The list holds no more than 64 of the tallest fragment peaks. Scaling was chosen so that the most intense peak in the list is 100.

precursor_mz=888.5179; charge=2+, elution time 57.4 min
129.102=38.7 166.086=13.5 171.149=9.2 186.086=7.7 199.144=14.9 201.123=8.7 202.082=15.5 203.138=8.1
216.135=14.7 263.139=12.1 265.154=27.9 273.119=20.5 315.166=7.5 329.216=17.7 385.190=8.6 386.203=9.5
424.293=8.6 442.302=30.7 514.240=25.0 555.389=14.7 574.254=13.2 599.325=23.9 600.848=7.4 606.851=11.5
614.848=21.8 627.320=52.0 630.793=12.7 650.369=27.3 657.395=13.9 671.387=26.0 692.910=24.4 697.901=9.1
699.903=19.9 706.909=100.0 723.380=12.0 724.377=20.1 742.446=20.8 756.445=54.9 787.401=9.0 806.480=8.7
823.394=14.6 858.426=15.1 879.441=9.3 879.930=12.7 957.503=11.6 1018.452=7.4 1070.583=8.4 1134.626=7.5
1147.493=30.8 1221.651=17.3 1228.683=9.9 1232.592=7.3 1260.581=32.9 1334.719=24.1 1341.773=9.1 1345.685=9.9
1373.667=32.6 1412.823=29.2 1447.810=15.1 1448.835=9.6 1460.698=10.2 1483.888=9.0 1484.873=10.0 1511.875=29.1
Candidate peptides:
#1 ISKIISSDRDLLAVVF | 99%
Monoisotopic mass: 1775.0193 Da | Precursor mass error: +1.1 ppm | Matched intensity: 44% | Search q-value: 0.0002 | Protein: X-ray repair cross-complementing protein 6 (XRCC6, P12956) | Residues: 72-87 | Organism: Homo sapiens | Neutral mass: 1775.021 Da | Order not shown by the fragments: I1-S2, S7-L11
Peak identities: 166.086 y1+ | 171.149 VV-CO internal | 199.144 VV internal | 201.123 b2+ | 216.135 SK internal | 265.154 y2+ | 329.216 b3+ | 424.293 b4-H2O+ | 442.302 b4+ | 555.389 b5+ | 614.848 b11++ | 671.387 b12++ | 697.901 b13-H2O++ | 706.909 b13++ | 756.445 b14++ | 1134.626 y10+ | 1221.651 y11+ | 1228.683 b11+ | 1334.719 y12+ | 1341.773 b12+ | 1412.823 b13+ | 1447.810 y13+ | 1483.888 a14+ | 1511.875 b14+

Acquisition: The sample derives from Homo sapiens. The study asks whether arginines in the RG-rich regions of the human RNA-binding protein PRRC2B are methylated. HA-tagged PRRC2B was immunoprecipitated from transfected HEK 293T cells, digested with chymotrypsin and analysed by LC-MS/MS to map methylated arginines. Recorded for this sample: strain: HEK 293T; extract: chymotrypsin digest. The enzyme used for digestion was chymotrypsin. Mass spectrometer Q Exactive, fragmentation HCD.